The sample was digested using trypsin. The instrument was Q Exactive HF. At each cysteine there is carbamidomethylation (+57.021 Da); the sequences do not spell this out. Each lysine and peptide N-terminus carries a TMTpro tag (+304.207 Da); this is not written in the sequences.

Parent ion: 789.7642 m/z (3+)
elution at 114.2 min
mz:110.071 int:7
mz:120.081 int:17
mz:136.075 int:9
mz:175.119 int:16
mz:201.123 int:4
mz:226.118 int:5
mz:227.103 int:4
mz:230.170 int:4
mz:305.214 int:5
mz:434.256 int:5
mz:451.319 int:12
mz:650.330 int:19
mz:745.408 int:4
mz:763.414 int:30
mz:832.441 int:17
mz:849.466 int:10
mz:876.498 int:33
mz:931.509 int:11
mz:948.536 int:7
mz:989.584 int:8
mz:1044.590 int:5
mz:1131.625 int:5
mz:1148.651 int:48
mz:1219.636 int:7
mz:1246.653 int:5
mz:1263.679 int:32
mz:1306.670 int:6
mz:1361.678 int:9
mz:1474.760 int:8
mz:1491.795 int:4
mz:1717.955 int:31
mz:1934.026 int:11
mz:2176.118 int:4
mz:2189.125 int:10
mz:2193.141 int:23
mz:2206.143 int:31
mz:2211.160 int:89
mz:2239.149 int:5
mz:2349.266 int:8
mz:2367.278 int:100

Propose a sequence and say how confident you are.
ETDLLLDDSLVSLFGNRR (prob. 99%)

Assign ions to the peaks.
Imm-F 120.081 | y1 175.119 | internal SL 201.123 | intact tag 305.214 | b1 434.256 | b3 650.330 | b4-H2O 745.408 | b4 763.414 | y7-NH3 832.441 | y7 849.466 | b5 876.498 | y8-NH3 931.509 | y8 948.536 | b6 989.584 | y9-NH3 1044.590 | y10-NH3 1131.625 | y10 1148.651 | b8 1219.636 | y11-NH3 1246.653 | y11 1263.679 | b9 1306.670 | y12-NH3 1361.678 | y13-NH3 1474.760 | y13 1491.795 | y15 1717.955 | y17 1934.026 | precursor 2367.278

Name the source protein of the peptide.
Peroxiredoxin-5, mitochondrial (Prdx5, Q9R063), residues 159 to 176.

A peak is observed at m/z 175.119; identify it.
The peak at m/z 175.119 belongs to y1, i.e. the last residue (R), charge 1+.

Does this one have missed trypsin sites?
It contains 1, located after R17.